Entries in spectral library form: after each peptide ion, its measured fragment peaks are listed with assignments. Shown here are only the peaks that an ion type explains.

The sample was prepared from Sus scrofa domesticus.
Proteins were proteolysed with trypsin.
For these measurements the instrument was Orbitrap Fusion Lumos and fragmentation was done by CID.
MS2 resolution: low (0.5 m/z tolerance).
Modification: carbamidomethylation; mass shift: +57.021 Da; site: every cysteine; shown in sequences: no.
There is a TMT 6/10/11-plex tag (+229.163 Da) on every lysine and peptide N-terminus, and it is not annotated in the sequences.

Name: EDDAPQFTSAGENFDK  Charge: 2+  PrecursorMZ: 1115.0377
376.23;292 y1, 474.20;215 b2, 589.17;999 b3,
638.21;99 y3, 660.27;328 b4, 752.16;147 y4,
881.32;73 y5, 885.46;110 b6, 938.39;260 y6,
1009.38;167 y7, 1032.43;151 b7, 1079.34;103 y8-NH3,
1096.53;221 y8, 1133.45;81 b8, 1197.66;313 y9,
1202.54;106 b9-H2O, 1220.46;71 b9, 1273.46;82 b10-H2O,
1291.58;149 b10, 1344.55;178 y10, 1477.52;138 b12,
1552.62;139 y12-NH3, 1569.75;719 y12, 1622.72;98 y13-H2O,
1640.62;973 y13, 1641.53;121 y13 isotope, 1755.62;264 y14,
1756.49;70 y14 isotope, 1853.66;491 b15, 1854.73;101 b15 isotope
Match confidence: 0.99

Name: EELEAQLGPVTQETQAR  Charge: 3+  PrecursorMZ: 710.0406
246.13;260 y2, 374.18;156 y3, 475.23;224 y4,
515.49;999 y9 2+, 543.92;519 y10 2+, 550.49;954 b8 2+,
600.34;207 y11 2+, 604.16;240 y5, 605.22;115 y5 isotope,
648.63;419 b10 2+, 698.57;479 b11 2+, 704.06;225 precursor-H2O 3+,
730.21;187 b4, 732.44;365 y6, 827.66;487 b13 2+,
833.29;307 y7, 878.08;410 b14 2+, 911.47;115 b6-H2O,
929.39;488 b6, 930.52;302 b6 isotope, 932.86;140 b15-H2O 2+,
942.45;358 b15 2+, 977.75;608 b16 2+, 1029.44;711 y9,
1030.46;363 y9 isotope, 1042.48;573 b7, 1043.47;325 b7 isotope,
1086.48;404 y10, 1087.46;329 y10 isotope, 1099.48;531 b8,
1100.56;347 b8 isotope
Match confidence: 0.99